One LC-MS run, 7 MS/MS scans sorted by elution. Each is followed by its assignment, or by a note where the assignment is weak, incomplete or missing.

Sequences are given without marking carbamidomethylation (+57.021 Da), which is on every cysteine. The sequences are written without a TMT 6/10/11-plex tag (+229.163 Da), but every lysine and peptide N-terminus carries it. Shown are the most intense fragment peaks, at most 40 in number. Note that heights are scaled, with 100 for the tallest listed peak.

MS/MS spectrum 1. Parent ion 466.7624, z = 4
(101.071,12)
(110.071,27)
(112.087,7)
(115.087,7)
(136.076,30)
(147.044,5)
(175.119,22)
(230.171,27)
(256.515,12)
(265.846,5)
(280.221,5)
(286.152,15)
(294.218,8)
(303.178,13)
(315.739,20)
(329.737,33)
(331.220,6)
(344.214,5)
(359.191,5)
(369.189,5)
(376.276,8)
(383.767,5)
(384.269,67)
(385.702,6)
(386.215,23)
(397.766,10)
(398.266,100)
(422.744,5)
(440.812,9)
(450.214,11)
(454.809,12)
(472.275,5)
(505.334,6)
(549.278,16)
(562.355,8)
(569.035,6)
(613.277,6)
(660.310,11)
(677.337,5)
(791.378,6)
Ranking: {"KAHLTNQYM(+15.99)QR": 0.99}
Protein: Polyadenylate-binding protein (Pabpc4, Q6PHQ9)
Ion assignments:
101.071  immonium Q
110.071  immonium H
112.087  immonium R-NH3
136.076  immonium Y
175.119  y1
230.171  intact tag
265.846  b3+++
286.152  y2-NH3
294.218  b1++
303.178  y2
329.737  b2++
386.215  y3-CH4SO
398.266  b3++
450.214  y3
454.809  b4++
472.275  b8+++
505.334  b5++
549.278  y4-CH4SO
562.355  b6++
613.277  y4
677.337  y5-CH4SO
791.378  y6-CH4SO

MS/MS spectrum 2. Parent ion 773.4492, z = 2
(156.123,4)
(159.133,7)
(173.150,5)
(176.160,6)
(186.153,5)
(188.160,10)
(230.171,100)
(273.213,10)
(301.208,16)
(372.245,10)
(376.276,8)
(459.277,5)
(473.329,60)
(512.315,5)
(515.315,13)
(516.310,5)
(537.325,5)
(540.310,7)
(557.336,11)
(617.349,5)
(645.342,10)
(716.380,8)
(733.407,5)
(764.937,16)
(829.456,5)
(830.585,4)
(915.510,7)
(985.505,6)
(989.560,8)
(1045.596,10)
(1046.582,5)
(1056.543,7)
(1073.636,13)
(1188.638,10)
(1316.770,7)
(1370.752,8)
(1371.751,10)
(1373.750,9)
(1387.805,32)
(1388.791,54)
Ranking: {"GNRPGYAGAPK": 0.90}
Protein: Lupus La protein homolog (Ssb, P32067)
Ion assignments:
230.171  intact tag
376.276  y1
473.329  y2
540.310  b3-NH3
557.336  b3
764.937  p-NH3++
985.505  b8-NH3
989.560  y8
1056.543  b9-NH3
Probable co-eluting peptide: AASGEAKPK [z=2] - b2 372.245, b3 459.277, b5 645.342, b6 716.380, y3 830.585, b7 1073.636

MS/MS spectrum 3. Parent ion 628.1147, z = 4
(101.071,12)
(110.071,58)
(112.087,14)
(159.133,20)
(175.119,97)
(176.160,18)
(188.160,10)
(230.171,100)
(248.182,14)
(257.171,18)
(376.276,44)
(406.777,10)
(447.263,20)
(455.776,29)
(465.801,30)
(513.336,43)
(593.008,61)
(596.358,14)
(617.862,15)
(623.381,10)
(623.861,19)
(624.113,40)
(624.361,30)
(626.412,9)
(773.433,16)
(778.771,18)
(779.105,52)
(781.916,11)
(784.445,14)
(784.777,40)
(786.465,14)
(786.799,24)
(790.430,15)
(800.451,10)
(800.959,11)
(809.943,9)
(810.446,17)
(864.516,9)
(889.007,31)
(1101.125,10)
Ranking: {"VGRRPDQQLQGDGKLIDR": 0.60}
Ion assignments:
101.071  immonium Q
112.087  immonium R-NH3
175.119  y1
230.171  intact tag
447.263  b6-NH3++
455.776  b6++
465.801  y6++
623.861  p-NH3++++
624.113  p-NH3++++ isotope
624.361  p-NH3++++ 2nd isotope
781.916  b12-NH3++
790.430  b12++
800.451  y12++
800.959  y12++ isotope
809.943  b13-H2O++
810.446  b13-H2O++ isotope

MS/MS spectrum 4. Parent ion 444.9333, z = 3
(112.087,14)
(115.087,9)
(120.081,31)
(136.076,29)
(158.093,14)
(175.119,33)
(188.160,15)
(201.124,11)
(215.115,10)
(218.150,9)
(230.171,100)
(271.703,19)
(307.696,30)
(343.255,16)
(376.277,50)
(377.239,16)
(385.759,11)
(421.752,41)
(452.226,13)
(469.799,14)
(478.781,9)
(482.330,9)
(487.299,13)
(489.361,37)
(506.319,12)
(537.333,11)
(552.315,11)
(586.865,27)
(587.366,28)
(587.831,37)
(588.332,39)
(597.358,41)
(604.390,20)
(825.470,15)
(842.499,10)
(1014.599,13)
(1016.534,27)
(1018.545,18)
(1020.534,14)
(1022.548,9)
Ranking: {"FFKGYGR": 0.98}
Protein: Serine/arginine-rich splicing factor 5 (Srsf5, O35326)
Ion assignments:
112.087  immonium R-NH3
120.081  immonium F
136.076  immonium Y
158.093  y1-NH3
175.119  y1
215.115  y2-NH3
230.171  intact tag
377.239  b1
452.226  y4
469.799  b4++
478.781  y6++

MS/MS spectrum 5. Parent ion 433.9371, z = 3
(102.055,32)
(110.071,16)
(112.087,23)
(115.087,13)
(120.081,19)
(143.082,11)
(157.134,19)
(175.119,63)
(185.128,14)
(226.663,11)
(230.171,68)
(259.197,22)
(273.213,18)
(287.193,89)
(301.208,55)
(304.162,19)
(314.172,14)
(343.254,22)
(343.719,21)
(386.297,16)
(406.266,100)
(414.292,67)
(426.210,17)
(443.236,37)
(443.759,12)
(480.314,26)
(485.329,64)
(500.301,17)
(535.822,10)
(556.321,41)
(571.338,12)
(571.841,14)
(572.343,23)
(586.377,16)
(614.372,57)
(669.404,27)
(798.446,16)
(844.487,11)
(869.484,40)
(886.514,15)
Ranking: {"AIAELIRER": 0.99}
Protein: Coiled-coil domain-containing protein 12 (Ccdc12, Q8R344)
Ion assignments:
102.055  immonium E
112.087  immonium R-NH3
157.134  int IA-CO
175.119  y1
185.128  int IA
230.171  intact tag
273.213  a1
301.208  b1
304.162  y2
314.172  int IAE
343.719  y5++
386.297  a2
414.292  b2
443.236  y3-NH3
443.759  y7++
485.329  b3
500.301  y8++
556.321  y4-NH3
586.377  a4
614.372  b4
669.404  y5-NH3
798.446  y6-NH3
869.484  y7-NH3
886.514  y7

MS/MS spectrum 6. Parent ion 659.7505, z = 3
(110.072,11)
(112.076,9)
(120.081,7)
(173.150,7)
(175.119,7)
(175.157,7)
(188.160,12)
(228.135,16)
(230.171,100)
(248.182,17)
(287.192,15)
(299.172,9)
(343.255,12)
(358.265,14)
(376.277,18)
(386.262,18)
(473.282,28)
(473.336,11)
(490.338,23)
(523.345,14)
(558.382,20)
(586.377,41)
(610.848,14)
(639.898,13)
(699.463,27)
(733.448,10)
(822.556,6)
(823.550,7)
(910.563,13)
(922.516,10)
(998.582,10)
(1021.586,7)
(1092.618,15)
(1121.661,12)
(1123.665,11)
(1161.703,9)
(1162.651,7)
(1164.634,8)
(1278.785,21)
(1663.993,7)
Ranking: {"GVSLLPSDVKFK": 0.99}
Protein: Putative helicase MOV-10 (Mov10, P23249)
Ion assignments:
120.081  immonium F
230.171  intact tag
287.192  b1
358.265  a2
376.277  y1
386.262  b2
490.338  y4++
523.345  y2
558.382  a4
586.377  b4
639.898  y7++
699.463  b5
998.582  b8
1278.785  y7

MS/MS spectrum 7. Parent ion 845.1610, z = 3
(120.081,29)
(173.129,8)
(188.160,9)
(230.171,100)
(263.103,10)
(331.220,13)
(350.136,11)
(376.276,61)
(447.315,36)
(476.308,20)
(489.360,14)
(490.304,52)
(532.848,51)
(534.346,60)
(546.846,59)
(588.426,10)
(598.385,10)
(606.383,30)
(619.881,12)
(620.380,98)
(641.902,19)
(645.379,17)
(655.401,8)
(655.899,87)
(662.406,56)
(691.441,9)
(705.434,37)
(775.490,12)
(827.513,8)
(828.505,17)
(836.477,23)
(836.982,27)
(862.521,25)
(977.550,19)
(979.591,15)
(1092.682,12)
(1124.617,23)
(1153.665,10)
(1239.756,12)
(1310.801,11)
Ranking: {"TFKGSIFAVFDSIQSAK": 0.99}
Protein: Lupus La protein homolog (Ssb, P32067)
Ion assignments:
120.081  immonium F
230.171  intact tag
263.103  int FD
331.220  b1
350.136  int FDS
376.276  y1
447.315  y2
490.304  b5++
534.346  y3
546.846  b6++
620.380  b7++
645.379  y4-NH3
655.899  b8++
662.406  y4
705.434  b9++
775.490  y5
836.477  b11++
836.982  b11++ isotope
862.521  y6
977.550  y7
979.591  b5
1092.682  b6
1124.617  y8
1239.756  b7
1310.801  b8

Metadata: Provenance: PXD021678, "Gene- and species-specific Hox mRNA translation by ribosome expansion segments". Sample origin: Mus musculus. The sample: strain: C3H/10T1/2; material: cell lysate; extract: 4xS1m aptamer RNA pulldown, RNase A eluate. Protein digestion was performed with trypsin. MS2 spectra: HCD, acquired on LTQ Orbitrap Elite.